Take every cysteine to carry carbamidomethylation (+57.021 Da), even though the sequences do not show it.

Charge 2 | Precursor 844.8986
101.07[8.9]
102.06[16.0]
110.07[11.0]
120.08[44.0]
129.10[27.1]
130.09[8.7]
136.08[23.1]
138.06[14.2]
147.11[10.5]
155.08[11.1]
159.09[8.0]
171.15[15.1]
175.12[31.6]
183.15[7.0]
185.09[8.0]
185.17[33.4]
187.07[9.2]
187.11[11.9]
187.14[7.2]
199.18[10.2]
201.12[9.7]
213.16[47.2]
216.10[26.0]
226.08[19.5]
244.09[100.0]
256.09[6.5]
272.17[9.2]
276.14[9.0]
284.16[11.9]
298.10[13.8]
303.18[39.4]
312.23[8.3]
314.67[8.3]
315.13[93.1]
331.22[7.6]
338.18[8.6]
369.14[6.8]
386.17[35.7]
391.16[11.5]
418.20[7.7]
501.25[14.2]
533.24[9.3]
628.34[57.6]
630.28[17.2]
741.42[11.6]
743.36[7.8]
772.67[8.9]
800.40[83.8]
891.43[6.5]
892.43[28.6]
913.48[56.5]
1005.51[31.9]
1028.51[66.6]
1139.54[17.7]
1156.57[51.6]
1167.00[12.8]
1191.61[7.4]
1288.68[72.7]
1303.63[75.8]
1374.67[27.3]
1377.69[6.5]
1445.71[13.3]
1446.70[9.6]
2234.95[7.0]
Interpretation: NEAAFQDIGIEYYR (prob. 99%)
Molecular formula: C76H109N19O25
Calculated monoisotopic mass: 1687.7842 Da
Precursor error: -0.9 ppm
Bond coverage: 10 of 13
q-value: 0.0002
Protein match: Hydroxymethylglutaryl-CoA synthase (Tb08.11J15.640, Q57YL2)
Protein's organism: Trypanosoma brucei
Neutral mass: 1687.783 Da
Peak labels:
  101.07 imm. Q
  102.06 imm. E
  120.08 imm. F
  136.08 imm. Y
  175.12 y1
  216.10 a2
  226.08 b2-H2O
  244.09 b2
  276.14 int. FQ
  298.10 b3-NH3
  315.13 b3
  338.18 y2
  369.14 b4-NH3
  386.17 b4
  501.25 y3
  533.24 b5
  800.40 y6
  913.48 y7
  1028.51 y8
  1139.54 y9-NH3
  1156.57 y9
  1303.63 y10
  1374.67 y11
  1445.71 y12

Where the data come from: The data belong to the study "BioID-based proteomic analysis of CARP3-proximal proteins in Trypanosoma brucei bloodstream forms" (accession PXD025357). The sample was prepared from Trypanosoma brucei. Sample details: material: cells; time: bloodstream form. Cleaved with trypsin. Instrument | Q Exactive. Charge deconvolution was applied to those fragments whose charge was readable.